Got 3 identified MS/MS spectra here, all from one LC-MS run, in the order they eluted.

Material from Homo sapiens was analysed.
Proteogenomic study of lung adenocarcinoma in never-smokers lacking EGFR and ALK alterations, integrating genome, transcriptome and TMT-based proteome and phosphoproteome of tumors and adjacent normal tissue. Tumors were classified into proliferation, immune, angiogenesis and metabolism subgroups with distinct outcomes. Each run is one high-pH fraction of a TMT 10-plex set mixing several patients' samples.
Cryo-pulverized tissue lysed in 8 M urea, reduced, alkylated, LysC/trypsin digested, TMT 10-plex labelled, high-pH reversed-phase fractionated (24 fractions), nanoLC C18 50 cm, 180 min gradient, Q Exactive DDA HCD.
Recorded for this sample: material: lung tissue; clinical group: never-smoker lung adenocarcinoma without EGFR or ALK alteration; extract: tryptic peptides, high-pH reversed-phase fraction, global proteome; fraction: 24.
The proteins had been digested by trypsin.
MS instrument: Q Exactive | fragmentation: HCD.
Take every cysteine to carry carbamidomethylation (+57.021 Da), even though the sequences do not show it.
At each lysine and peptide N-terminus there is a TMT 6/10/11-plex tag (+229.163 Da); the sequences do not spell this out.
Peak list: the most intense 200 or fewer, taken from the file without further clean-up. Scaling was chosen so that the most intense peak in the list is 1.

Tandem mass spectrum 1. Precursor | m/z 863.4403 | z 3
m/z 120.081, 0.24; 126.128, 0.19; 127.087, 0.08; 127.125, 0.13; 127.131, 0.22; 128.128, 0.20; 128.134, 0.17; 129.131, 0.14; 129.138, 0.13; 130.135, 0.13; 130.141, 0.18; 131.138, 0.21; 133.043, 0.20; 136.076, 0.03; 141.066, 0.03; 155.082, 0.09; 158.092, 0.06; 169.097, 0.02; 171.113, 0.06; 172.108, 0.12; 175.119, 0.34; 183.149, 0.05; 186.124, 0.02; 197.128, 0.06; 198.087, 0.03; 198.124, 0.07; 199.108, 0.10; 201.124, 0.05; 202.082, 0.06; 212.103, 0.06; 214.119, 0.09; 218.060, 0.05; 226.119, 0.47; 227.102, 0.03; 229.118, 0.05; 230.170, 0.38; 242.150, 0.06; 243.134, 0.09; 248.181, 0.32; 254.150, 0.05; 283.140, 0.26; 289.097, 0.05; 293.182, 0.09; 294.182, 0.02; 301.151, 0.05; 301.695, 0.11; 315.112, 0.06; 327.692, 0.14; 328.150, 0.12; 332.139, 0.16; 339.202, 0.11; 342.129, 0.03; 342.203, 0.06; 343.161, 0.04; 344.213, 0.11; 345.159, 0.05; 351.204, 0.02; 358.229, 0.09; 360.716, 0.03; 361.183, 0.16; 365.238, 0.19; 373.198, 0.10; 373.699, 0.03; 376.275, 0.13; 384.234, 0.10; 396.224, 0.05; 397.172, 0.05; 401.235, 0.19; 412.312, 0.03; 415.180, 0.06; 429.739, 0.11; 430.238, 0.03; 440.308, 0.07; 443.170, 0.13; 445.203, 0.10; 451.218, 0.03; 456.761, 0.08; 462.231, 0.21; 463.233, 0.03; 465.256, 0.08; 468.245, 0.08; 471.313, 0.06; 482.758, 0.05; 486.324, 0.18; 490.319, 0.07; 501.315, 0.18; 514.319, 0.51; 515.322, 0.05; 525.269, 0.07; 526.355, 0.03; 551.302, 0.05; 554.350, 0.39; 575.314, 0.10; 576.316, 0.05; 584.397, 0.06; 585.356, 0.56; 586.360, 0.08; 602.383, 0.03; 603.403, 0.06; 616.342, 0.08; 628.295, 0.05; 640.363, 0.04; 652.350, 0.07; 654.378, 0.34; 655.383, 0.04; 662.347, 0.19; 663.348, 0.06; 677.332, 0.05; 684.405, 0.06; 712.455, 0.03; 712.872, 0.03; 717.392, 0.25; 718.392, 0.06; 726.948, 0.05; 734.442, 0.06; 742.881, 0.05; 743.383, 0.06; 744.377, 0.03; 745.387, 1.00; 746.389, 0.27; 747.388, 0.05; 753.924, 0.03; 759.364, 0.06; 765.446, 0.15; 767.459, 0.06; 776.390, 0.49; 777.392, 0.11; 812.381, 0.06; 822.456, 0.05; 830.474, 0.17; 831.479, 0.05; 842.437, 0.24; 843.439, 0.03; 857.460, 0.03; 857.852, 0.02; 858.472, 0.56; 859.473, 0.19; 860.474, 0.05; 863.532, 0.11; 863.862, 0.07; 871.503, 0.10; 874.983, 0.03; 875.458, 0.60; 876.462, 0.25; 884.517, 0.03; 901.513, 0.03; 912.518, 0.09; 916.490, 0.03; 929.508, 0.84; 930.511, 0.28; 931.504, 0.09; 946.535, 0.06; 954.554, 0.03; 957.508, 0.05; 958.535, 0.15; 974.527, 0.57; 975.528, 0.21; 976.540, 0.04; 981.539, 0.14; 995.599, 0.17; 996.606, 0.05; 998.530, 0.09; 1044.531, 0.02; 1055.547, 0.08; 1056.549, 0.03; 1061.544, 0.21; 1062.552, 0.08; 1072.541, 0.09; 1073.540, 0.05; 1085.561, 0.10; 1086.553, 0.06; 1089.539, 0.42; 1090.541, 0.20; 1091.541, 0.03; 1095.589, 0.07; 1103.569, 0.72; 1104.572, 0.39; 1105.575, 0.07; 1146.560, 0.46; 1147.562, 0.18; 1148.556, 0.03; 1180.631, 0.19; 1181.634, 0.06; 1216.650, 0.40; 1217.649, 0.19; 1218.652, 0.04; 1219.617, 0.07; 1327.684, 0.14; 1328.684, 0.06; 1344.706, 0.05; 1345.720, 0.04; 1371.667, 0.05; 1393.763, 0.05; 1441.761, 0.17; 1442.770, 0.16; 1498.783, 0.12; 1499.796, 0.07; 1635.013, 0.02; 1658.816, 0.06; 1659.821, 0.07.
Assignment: NGLACLACGPQLEVVNSITGER picked at isotope +1
Conf.: 99%
Cleavages seen: 20 of 21
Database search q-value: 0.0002
Source protein: Protein ELYS (AHCTF1, Q8WYP5)
Residues: 43-64
Organism: Homo sapiens
Observed mass: 2587.299 Da (M+1 peak)
Marked peaks: 745.387 b5+, 929.508 b7+, 1103.569 y10+, 875.458 y8+, 974.527 y9+, 858.472 b6+, 585.356 b4+, 514.319 b3+, 776.390 y7+, 226.119 internal PQ, 1146.560 b9+, 1089.539 b8+, 1216.650 y11+, 1104.572 y10+ isotope, 230.170 cleaved tag, 175.119 y1+, 930.511 b7+ isotope, 746.389 b5+ isotope, 283.140 internal GPQ, 717.392 a5+, 876.462 y8+ isotope, 127.131 reporter ion, 975.528 y9+ isotope, 462.231 y4+, 1061.544 a8+, 131.138 reporter ion, 133.043 Imm-C(cam), 128.128 reporter ion, 1090.541 b8+ isotope, 662.347 y6+, 859.473 b6+ isotope, 126.128 reporter ion, 1217.649 y11+ isotope, 401.235 b2+, 486.324 a3+, 130.141 reporter ion, 1147.562 b9+ isotope, 128.134 reporter ion, 830.474 a6+, 1441.761 y13+, 1442.770 y13+ isotope, 361.183 y3+, 129.131 reporter ion, 1327.684 y12-NH3+, 130.135 reporter ion, 129.138 reporter ion, 127.125 reporter ion, 443.170 internal CGPQ, 1498.783 y14+, 339.202 internal PQL, 777.392 y7+ isotope, 344.213 b1+, 445.203 y4-NH3+, 575.314 y5+, 1085.561 y10-H2O+, 243.134 internal LE, 214.119 internal VN, 155.082 internal GP, 1062.552 a8+ isotope, 127.087 internal GP-CO, 586.360 b4+ isotope, 468.245 internal PQLE, 198.124 internal PQ-CO, 1499.796 y14+ isotope, 1105.575 y10+ 2nd isotope, 1659.821 y15+ isotope, 759.364 y7-NH3+, 718.392 a5+ isotope, 342.203 internal LEV, 242.150 internal QL, 202.082 internal NS, 158.092 y1-NH3+, 1658.816 y15+, 315.112 internal CGP, 171.113 internal GL, 663.348 y6+ isotope, 1328.684 y12-NH3+ isotope, 396.224 internal GPQL, 747.388 b5+ 2nd isotope, 301.151 internal VNS, 515.322 b3+ isotope, 1344.706 y12+, 345.159 internal LAC, 860.474 b6+ 2nd isotope, 218.060 internal CG, 229.118 internal EV, 957.508 y9-NH3+, 576.316 y5+ isotope, 1371.667 b11+, 201.124 internal SI, 289.097 internal ACG, 831.479 a6+ isotope, 1345.720 y12+ isotope, 976.540 y9+ 2nd isotope, 1218.652 y11+ 2nd isotope, 901.513 a7+, 463.233 y4+ isotope, 1148.556 b9+ 2nd isotope, 712.872 y13-NH3++, 1091.541 b8+ 2nd isotope, 186.124 internal VN-CO

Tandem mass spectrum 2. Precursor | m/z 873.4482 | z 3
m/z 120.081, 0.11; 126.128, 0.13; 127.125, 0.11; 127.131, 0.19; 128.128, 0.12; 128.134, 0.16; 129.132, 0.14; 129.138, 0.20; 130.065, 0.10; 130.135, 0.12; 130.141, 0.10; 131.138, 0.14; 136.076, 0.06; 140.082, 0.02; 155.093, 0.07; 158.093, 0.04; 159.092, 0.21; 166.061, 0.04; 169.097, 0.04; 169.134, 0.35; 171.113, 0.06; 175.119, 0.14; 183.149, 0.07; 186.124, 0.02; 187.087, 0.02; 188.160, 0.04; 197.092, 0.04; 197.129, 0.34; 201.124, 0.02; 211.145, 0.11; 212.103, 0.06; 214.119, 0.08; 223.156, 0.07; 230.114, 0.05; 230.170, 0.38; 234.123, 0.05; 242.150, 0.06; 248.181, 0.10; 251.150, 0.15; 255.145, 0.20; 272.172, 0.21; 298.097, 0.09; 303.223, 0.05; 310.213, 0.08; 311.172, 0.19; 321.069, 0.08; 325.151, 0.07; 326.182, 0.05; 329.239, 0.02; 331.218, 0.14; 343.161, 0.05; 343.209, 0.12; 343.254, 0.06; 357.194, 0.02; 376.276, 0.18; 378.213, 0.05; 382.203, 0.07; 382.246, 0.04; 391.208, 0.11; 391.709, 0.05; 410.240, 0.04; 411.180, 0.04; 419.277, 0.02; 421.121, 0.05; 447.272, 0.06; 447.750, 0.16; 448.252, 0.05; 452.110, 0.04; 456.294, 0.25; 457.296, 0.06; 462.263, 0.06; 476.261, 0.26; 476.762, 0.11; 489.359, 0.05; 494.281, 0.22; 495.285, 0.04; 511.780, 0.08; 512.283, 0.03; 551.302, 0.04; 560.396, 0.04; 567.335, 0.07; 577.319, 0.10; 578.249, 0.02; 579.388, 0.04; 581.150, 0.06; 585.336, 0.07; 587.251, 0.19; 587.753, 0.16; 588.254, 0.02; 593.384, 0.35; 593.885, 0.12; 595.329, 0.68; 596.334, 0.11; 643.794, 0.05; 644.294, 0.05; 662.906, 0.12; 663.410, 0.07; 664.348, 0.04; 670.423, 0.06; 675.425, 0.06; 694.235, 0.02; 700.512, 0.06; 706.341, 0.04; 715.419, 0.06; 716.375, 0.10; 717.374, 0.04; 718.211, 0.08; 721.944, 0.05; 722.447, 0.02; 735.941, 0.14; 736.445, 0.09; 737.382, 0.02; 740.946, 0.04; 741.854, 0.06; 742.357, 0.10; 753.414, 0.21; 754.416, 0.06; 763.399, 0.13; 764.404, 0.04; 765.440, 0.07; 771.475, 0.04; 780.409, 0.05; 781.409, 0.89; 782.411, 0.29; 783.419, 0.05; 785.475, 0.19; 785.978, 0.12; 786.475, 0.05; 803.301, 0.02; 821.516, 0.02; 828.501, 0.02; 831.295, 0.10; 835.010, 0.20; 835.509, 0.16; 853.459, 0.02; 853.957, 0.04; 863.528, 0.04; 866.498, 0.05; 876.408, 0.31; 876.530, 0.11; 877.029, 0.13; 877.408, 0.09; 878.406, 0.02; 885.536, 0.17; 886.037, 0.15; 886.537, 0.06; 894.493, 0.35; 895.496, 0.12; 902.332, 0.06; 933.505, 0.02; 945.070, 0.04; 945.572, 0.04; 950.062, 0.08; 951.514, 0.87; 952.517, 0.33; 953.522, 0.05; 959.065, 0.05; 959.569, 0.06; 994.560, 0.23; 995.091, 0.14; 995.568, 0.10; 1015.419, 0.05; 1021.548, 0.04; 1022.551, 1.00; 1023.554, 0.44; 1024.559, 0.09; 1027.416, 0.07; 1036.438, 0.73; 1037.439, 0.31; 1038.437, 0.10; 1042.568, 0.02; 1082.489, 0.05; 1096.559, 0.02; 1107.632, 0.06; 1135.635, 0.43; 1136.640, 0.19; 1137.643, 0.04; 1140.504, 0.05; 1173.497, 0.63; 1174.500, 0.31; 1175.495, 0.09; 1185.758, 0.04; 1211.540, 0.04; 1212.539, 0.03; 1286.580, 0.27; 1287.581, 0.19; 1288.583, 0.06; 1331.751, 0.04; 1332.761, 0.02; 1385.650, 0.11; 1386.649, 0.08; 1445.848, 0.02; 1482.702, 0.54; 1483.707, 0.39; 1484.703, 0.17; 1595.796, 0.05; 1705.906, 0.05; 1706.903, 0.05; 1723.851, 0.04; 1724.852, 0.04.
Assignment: TYTWLGALPVLHCCMELAPR picked at isotope +1
Conf.: 99%
Cleavages seen: 19 of 19
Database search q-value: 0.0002
Source protein: E3 ubiquitin-protein ligase RNF213 (RNF213, Q63HN8)
Residues: 688-707
Organism: Homo sapiens
Observed mass: 2617.323 Da (M+1 peak)
Marked peaks: 1022.551 b7+, 781.409 b4+, 951.514 b6+, 1036.438 y8+, 595.329 b3+, 1173.497 y9+, 1482.702 y12+, 1023.554 b7+ isotope, 1135.635 b8+, 1483.707 y12+ isotope, 230.170 cleaved tag, 894.493 b5+, 169.134 internal PV-CO, 197.129 internal PV, 952.517 b6+ isotope, 1037.439 y8+ isotope, 1174.500 y9+ isotope, 876.408 y7+, 782.411 b4+ isotope, 1286.580 y10+, 456.294 y4+, 994.560 a7+, 494.281 b2+, 272.172 y2+, 753.414 a4+, 159.092 Imm-W, 255.145 y2-NH3+, 129.138 reporter ion, 127.131 reporter ion, 1287.581 y10+ isotope, 587.251 y9++, 1136.640 b8+ isotope, 1484.703 y12+ 2nd isotope, 587.753 y9++ isotope, 128.134 reporter ion, 251.150 internal LH, 331.218 b1+, 175.119 y1+, 129.132 reporter ion, 131.138 reporter ion, 763.399 b4-H2O+, 126.128 reporter ion, 895.496 b5+ isotope, 128.128 reporter ion, 343.209 y3+, 130.135 reporter ion, 596.334 b3+ isotope, 1385.650 y11+, 211.145 internal LP, 127.125 reporter ion, 716.375 y6+, 1038.437 y8+ 2nd isotope, 130.141 reporter ion, 742.357 y12++ isotope, 995.568 a7+ isotope, 577.319 b3-H2O+, 298.097 internal HC, 877.408 y7+ isotope, 1175.495 y9+ 2nd isotope, 1024.559 b7+ 2nd isotope, 1386.649 y11+ isotope, 310.213 internal LPV, 321.069 internal CC, 183.149 internal LP-CO, 223.156 internal LH-CO, 585.336 y5+, 567.335 a3+, 741.854 y12++, 447.272 internal PVLH, 754.416 a4+ isotope, 1288.583 y10+ 2nd isotope, 136.076 Imm-Y, 581.150 internal CCME, 242.150 internal LGA, 457.296 y4+ isotope, 171.113 internal LG, 866.498 a5+, 644.294 y10++ isotope, 643.794 y10++, 1595.796 y13+, 303.223 a1+, 783.419 b4+ 2nd isotope, 953.522 b6+ 2nd isotope, 421.121 internal CME, 326.182 y3-NH3+, 1137.643 b8+ 2nd isotope, 411.180 internal LHC, 452.110 internal CCM, 495.285 b2+ isotope, 1724.852 y15+ isotope, 158.093 y1-NH3+, 764.404 b4-H2O+ isotope, 1723.851 y15+, 717.374 y6+ isotope, 1331.751 b10+, 169.097 internal AP, 588.254 y9++ 2nd isotope, 1332.761 b10+ isotope, 933.505 b6-H2O+, 357.194 internal WLG, 578.249 y9-H2O++, 878.406 y7+ 2nd isotope

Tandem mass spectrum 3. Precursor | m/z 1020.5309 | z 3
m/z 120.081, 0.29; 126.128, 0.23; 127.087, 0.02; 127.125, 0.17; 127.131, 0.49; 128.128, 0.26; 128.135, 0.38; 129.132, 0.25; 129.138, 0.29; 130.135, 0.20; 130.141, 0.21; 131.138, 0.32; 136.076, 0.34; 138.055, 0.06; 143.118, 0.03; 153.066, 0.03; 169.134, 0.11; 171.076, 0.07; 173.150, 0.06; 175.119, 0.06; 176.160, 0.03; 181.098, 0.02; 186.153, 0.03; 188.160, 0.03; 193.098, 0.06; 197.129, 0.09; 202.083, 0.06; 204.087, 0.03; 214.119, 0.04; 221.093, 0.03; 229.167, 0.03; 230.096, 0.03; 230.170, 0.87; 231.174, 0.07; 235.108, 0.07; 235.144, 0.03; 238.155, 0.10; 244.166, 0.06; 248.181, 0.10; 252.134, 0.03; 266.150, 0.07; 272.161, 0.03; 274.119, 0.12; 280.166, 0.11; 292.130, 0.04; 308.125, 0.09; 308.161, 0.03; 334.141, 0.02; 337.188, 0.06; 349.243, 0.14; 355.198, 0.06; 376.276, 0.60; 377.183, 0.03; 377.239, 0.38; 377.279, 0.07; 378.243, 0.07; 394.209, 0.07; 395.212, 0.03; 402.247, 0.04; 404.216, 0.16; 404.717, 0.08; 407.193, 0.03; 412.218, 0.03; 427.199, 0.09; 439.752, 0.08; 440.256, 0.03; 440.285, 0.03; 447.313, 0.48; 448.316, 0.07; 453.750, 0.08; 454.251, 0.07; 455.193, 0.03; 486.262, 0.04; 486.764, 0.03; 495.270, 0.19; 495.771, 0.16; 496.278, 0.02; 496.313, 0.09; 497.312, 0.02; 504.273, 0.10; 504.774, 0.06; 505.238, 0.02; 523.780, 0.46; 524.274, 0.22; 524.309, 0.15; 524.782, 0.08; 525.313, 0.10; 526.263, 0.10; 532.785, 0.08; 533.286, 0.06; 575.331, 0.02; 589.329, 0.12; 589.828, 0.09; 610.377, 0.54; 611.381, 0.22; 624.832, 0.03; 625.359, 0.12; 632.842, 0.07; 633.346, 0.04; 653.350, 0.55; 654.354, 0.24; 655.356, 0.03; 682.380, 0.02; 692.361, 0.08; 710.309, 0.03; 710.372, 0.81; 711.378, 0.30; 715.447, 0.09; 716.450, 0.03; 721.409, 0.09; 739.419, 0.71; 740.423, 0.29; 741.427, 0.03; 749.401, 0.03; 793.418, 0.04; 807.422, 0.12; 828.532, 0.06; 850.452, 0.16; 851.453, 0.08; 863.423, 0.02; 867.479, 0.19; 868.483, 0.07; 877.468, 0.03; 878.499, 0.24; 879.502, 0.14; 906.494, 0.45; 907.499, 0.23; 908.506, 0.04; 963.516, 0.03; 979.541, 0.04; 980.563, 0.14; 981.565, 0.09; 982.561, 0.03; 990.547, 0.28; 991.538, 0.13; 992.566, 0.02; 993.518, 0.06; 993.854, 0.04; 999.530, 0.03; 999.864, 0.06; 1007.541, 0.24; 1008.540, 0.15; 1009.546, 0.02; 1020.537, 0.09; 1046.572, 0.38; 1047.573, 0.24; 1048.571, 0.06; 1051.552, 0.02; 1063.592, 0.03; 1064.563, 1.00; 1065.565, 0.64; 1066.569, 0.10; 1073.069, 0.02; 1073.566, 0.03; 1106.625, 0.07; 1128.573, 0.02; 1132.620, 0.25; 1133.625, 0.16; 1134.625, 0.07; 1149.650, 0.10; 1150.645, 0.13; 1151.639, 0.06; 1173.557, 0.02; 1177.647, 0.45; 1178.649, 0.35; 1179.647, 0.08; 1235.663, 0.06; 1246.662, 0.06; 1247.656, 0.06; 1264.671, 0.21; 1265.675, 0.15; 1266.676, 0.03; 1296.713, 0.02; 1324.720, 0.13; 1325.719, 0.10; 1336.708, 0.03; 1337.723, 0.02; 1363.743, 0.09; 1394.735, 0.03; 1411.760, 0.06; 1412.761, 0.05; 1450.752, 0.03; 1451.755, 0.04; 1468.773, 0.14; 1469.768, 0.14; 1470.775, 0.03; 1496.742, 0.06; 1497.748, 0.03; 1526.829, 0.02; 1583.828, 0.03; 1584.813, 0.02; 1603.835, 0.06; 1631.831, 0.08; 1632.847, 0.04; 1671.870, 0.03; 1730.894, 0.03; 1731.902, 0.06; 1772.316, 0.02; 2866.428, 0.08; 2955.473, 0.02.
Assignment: FFEGPVTGIFSGYVNSM[+15.9949]LQEYAK picked at isotope +1
Conf.: 95%
Cleavages seen: 20 of 22
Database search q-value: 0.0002
Source protein: Exportin-2 (CSE1L, P55060)
Residues: 396-418
Organism: Homo sapiens
Observed mass: 3058.571 Da (M+1 peak)
Marked peaks: 1064.563 b8+, 230.170 cleaved tag, 710.372 b4+, 739.419 y4+, 1065.565 b8+ isotope, 376.276 y1+, 653.350 b3+, 610.377 y3+, 127.131 reporter ion, 447.313 y2+, 1177.647 b9+, 906.494 b6+, 377.239 b1+, 128.135 reporter ion, 1178.649 b9+ isotope, 136.076 Imm-Y, 131.138 reporter ion, 711.378 b4+ isotope, 120.081 Imm-F, 740.423 y4+ isotope, 129.138 reporter ion, 128.128 reporter ion, 129.132 reporter ion, 878.499 a6+, 1007.541 b7+, 654.354 b3+ isotope, 126.128 reporter ion, 907.499 b6+ isotope, 611.381 y3+ isotope, 1264.671 y9-CH4SO+, 130.141 reporter ion, 130.135 reporter ion, 867.479 y5+, 127.125 reporter ion, 850.452 y5-NH3+, 524.309 b2+, 1008.540 b7+ isotope, 1265.675 y9-CH4SO+ isotope, 349.243 a1+, 1468.773 b12+, 1469.768 b12+ isotope, 980.563 y6+, 879.502 a6+ isotope, 1150.645 a9+ isotope, 1324.720 b10+, 274.119 internal FSG-H2O, 625.359 a3+, 807.422 b5+, 169.134 internal PV-CO, 525.313 b2+ isotope, 1325.719 b10+ isotope, 1066.569 b8+ 2nd isotope, 1149.650 a9+, 308.125 internal SGY, 981.565 y6+ isotope, 1363.743 y10-CH4SO+, 197.129 internal PV, 496.313 a2+, 721.409 y4-H2O+, 1631.831 b13+, 851.453 y5-NH3+ isotope, 1179.647 b9+ 2nd isotope, 692.361 b4-H2O+, 448.316 y2+ isotope, 231.174 cleaved tag isotope, 868.483 y5+ isotope, 377.279 y1+ isotope, 235.108 internal FS, 378.243 b1+ isotope, 1731.902 b14+ isotope, 355.198 internal GPVT, 1603.835 a13+, 193.098 internal GY-CO, 1411.760 b11+, 1151.639 a9+ 2nd isotope, 202.083 internal NS, 1412.761 b11+ isotope, 1632.847 b13+ isotope, 292.130 internal FSG, 908.506 b6+ 2nd isotope, 214.119 internal VN, 1451.755 b12-H2O+ isotope, 979.541 a7+, 741.427 y4+ 2nd isotope, 1450.752 b12-H2O+, 272.161 internal TGI, 1583.828 y12-CH4SO+, 221.093 internal GY, 377.183 internal YVN, 655.356 b3+ 2nd isotope, 1730.894 b14+, 1470.775 b12+ 2nd isotope, 1266.676 y9-CH4SO+ 2nd isotope, 455.193 internal FSGY, 407.193 internal SGYV, 982.561 y6+ 2nd isotope, 1009.546 b7+ 2nd isotope, 497.312 a2+ isotope, 1296.713 a10+, 334.141 internal FEG, 682.380 a4+